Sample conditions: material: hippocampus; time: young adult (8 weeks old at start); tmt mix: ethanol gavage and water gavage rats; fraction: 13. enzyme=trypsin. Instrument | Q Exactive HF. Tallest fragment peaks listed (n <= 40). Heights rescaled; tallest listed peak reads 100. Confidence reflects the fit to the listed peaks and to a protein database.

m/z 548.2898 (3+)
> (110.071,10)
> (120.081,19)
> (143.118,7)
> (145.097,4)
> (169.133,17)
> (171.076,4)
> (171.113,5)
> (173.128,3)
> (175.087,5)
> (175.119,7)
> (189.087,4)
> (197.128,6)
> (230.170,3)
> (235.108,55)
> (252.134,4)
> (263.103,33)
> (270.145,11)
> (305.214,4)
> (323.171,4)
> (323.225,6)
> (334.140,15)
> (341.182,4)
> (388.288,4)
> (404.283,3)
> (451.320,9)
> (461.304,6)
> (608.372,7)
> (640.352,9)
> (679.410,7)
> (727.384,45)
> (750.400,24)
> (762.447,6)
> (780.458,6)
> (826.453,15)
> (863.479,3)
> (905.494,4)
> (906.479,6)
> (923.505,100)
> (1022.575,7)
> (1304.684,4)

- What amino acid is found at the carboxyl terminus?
  Arginine, R.

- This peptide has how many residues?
  The peptide is 16 residues long.

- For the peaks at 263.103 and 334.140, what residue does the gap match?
  Between the peaks lies a gap of 71.037, matching alanine (A), for which the residue mass is 71.037.

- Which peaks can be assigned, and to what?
  110.071 = immonium H, 120.081 = immonium F, 143.118 = internal AV-CO, 169.133 = internal VP-CO, 171.076 = internal ST-H2O, 171.113 = internal AV, 175.119 = y1, 189.087 = internal ST, 197.128 = internal VP, 235.108 = a2, 263.103 = b2, 334.140 = b3, 341.182 = internal PVSG, 640.352 = y6, 727.384 = y7, 826.453 = y8, 905.494 = y9-H2O, 906.479 = y9-NH3, 923.505 = y9, 1022.575 = y10

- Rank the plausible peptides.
  DFAVSTVPVSGASHLR (confidence 99%)

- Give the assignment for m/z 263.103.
  Ion: b2. m/z: 263.103. Corresponds to the first 2 residues (DF), charge 1+.

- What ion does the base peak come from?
  The ion at m/z 923.505 is y9, corresponding to the last 9 residues (PVSGASHLR), charge 1+.